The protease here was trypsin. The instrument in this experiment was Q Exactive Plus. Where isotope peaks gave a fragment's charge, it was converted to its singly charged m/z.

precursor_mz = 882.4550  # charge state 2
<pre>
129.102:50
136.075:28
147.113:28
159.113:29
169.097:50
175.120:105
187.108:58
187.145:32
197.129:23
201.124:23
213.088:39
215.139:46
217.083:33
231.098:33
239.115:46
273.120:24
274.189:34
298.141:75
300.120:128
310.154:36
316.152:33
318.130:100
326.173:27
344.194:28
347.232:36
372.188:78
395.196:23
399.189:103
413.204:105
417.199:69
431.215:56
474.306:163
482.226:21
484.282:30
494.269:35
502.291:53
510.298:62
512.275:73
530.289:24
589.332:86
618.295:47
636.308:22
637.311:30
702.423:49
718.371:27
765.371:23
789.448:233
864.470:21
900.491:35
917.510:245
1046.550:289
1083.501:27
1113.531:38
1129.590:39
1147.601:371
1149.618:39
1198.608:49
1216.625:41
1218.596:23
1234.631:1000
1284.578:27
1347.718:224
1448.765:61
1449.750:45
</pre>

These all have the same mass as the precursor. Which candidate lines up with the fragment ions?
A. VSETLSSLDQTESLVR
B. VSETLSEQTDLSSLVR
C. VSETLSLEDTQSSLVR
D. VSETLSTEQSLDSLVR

Which one? D, VSETLSTEQSLDSLVR. Matching b and y ions: 11 for A, 12 for B, 11 for C and 17 for D.

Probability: 99%
What each peak is: y1 = 175.120; y2 = 274.189; y4 = 474.306; y5 = 589.332; y6 = 702.423; y7 = 789.448; y8 = 917.510; y9 = 1046.550; y10 = 1147.601; y11 = 1234.631; y12 = 1347.718; y13 = 1448.765; b2 = 187.108; b3 = 316.152; b4 = 417.199; b5 = 530.289; b7 = 718.371; y8-NH3 = 900.491; y10-H2O = 1129.590; y11-H2O = 1216.625; b2-H2O = 169.097; b3-H2O = 298.141; b4-H2O = 399.189; b5-H2O = 512.275; a2 = 159.113; a5 = 502.291; internal-TL-CO = 187.145; internal-TL-H2O = 197.129; internal-LS = 201.124; internal-ET-H2O = 213.088; internal-TL = 215.139; internal-SE = 217.083; internal-ET = 231.098; internal-SET-H2O = 300.120; internal-SET = 318.130; internal-SETL = 431.215; y13 isotope = 1449.750